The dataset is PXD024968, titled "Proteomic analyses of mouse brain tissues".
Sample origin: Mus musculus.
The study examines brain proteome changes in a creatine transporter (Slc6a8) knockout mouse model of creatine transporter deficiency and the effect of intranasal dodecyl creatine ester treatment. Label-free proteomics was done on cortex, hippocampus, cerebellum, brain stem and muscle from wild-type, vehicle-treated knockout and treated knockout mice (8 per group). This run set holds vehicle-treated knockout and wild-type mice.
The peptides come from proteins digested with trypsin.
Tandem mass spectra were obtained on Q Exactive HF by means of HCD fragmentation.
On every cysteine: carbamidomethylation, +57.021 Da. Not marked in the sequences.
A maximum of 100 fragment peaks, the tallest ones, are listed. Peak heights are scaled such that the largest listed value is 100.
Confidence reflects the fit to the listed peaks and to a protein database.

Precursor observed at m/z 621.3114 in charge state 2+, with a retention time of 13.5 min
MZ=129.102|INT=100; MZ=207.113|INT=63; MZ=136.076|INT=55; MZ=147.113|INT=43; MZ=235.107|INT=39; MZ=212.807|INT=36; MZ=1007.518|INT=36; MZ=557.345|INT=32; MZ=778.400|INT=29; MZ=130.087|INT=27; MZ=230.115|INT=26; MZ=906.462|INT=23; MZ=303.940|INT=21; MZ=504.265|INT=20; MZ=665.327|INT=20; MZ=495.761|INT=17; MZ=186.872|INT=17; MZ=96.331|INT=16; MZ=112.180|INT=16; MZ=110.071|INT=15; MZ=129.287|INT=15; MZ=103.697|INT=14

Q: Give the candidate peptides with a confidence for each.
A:
1) YATQLM[Oxidation]NEKK [99%]

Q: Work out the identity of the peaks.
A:
147.113 → y1+
665.327 → y5+
906.462 → y7+
1007.518 → y8+
504.265 → y8++
235.107 → b2+
129.102 → y1-H2O+
130.087 → y1-NH3+
207.113 → a2+
230.115 → internal TQ
136.076 → Imm-Y

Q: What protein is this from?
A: Nebulin (Neb, A0A571BF58), residues 6120 to 6129.

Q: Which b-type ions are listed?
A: b2.

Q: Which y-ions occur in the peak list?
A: y1, y5, y7 and y8.